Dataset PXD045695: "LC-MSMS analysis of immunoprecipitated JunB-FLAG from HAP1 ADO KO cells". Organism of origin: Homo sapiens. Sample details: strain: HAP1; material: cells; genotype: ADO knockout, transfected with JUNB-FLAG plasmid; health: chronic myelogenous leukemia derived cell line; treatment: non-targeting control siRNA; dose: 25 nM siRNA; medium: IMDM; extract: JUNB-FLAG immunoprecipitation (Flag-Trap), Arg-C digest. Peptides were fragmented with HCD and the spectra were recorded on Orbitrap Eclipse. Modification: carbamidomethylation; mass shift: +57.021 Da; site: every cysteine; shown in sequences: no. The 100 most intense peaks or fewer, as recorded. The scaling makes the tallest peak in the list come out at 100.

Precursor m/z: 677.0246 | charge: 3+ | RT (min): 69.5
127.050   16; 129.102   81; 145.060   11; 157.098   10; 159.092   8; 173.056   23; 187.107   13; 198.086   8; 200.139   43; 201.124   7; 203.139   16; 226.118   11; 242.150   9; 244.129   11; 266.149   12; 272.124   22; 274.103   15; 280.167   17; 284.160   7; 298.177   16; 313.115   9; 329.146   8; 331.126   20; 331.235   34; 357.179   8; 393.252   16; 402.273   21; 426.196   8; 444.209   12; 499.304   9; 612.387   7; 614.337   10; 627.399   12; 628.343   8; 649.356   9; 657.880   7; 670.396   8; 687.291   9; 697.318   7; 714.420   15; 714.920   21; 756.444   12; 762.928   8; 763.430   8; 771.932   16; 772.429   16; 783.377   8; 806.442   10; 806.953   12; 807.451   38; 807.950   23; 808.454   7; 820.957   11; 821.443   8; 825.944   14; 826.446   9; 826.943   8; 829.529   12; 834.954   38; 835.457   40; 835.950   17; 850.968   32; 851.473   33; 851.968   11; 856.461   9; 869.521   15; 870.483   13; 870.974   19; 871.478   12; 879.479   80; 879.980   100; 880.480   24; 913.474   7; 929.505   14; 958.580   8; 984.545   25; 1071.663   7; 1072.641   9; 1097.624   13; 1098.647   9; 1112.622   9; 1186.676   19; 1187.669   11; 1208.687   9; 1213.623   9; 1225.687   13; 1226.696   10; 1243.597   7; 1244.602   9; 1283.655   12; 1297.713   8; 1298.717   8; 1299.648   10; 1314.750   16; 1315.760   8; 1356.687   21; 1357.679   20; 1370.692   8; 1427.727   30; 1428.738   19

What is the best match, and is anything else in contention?
- GDVGSADIQDLEKWLAKIA [0.99]

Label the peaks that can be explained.
203.139 → y2 +IA
331.235 → y3 +K
402.273 → y4 +A
829.529 → y7 +KWL
958.580 → y8 +E
1071.663 → y9 +L
1186.676 → y10 +D
1314.750 → y11 +Q
657.880 → y11^2+
714.420 → y12^2+ +I
771.932 → y13^2+ +D
807.451 → y14^2+ +A
850.968 → y15^2+ +S
879.479 → y16^2+ +G
173.056 → b2 +GD
272.124 → b3 +V
329.146 → b4 +G
1297.713 → y11-17
649.356 → y11-17^2+
762.928 → y13-18^2+
763.430 → y13-17^2+
870.483 → y16-18^2+
870.974 → y16-17^2+
697.318 → b8-18
145.060 → a2
244.129 → a3
274.103 → SAD internal
331.126 → GSAD internal
357.179 → DIQ internal
499.304 → KWLA internal
159.092 → immonium W
714.920 → y12^2+ M+1
772.429 → y13^2+ M+1
807.950 → y14^2+ M+1
808.454 → y14^2+ M+2
851.473 → y15^2+ M+1
851.968 → y15^2+ M+2
871.478 → y16-17^2+ M+1
879.980 → y16^2+ M+1
880.480 → y16^2+ M+2
1298.717 → y11-17 M+1
1315.760 → y11 M+1

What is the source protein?
Signal recognition particle receptor subunit beta (SRPRB, Q9Y5M8), residues 253 to 271.

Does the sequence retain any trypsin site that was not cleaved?
2 skipped, after K13 and K17.